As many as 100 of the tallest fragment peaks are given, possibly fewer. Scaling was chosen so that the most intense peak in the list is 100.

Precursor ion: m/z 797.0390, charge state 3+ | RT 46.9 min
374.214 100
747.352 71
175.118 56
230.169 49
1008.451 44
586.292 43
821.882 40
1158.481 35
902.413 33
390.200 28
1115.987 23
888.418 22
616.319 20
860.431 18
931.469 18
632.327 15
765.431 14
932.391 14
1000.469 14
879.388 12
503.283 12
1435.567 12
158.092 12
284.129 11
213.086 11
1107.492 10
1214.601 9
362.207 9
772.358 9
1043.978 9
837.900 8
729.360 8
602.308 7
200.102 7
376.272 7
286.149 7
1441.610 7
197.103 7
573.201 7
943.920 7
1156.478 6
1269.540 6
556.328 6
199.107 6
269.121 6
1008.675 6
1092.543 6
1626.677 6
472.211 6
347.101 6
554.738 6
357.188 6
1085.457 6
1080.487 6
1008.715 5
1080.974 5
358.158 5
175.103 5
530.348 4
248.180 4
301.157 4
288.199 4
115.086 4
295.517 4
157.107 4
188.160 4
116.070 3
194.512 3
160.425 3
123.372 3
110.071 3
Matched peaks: y1 = 175.118 | y3 = 374.214 | y5 = 586.292 | y7 = 772.358 | y8 = 932.391 | y10 = 1158.481 | y15++ = 821.882 | y16++ = 879.388 | y17++ = 943.920 | y18++ = 1000.469 | b1 = 390.200 | b2 = 503.283 | b3 = 632.327 | b4 = 747.352 | b5 = 860.431 | b6 = 931.469 | b9++ = 616.319 | b11++ = 729.360 | b13++ = 837.900 | b14++ = 902.413 | b16++ = 1008.451 | b17++ = 1043.978 | y1-H2O = 157.107 | y1-NH3 = 158.092 | y2-NH3 = 286.149 | y3-NH3 = 357.188 | y4-NH3 = 472.211 | y13-NH3 = 1441.610 | b9-NH3 = 1214.601 | a1 = 362.207 | internal AQ = 200.102 | internal PD = 213.086 | internal EC[Carbamidomethyl]G = 347.101 | internal LED = 358.158 | cleaved tag = 230.169
Assignment: [TMT6plex]-C[Carbamidomethyl]LEDLASGRPEC[Carbamidomethyl]GEPDAQR (99%)
Precursor mass error: -2.1 ppm
Matched intensity: 75%
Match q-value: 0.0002
Protein match: Nuclear pore complex protein Nup85 (Nup85, Q8R480)
Precursor neutral mass: 2388.095 Da
Residues the ladder does not order: S7-R9, P10-E11, P15-D16

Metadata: Species in the dataset: Homo sapiens and Mus musculus. Experimental condition: method: TMT isobaric labelling, high pH reversed-phase fractionation, nanoLC-MS/MS DDA; fraction: fraction 7. Proteolytic enzyme: trypsin. Ions fragmented via HCD.